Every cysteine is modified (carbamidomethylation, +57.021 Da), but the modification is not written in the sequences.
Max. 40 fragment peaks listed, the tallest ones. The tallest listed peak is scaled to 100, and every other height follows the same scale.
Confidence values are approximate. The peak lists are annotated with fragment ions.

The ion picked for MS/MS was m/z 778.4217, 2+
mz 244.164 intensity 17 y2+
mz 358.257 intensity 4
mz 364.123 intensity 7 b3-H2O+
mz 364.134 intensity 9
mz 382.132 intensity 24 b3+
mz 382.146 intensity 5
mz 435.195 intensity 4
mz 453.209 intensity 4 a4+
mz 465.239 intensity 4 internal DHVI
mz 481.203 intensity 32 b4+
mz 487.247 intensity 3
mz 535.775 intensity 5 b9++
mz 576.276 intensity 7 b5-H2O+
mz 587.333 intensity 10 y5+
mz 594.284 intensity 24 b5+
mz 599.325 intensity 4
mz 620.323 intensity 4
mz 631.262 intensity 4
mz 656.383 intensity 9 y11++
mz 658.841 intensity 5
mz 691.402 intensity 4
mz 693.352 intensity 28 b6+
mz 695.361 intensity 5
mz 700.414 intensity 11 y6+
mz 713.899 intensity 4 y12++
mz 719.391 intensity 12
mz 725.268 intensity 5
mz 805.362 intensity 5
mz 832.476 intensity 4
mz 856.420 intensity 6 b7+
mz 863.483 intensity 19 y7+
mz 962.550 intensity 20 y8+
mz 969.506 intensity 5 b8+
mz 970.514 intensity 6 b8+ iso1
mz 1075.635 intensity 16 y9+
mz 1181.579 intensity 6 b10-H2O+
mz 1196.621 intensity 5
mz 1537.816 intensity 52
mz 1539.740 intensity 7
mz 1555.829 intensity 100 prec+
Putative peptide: EDHVIVYLTEIPK (weak, 50%) or EDHVLVYLTEIPK (weak, 50%)

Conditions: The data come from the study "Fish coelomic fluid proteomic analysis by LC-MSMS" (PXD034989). The protease used was trypsin. Instrument: timsTOF Pro.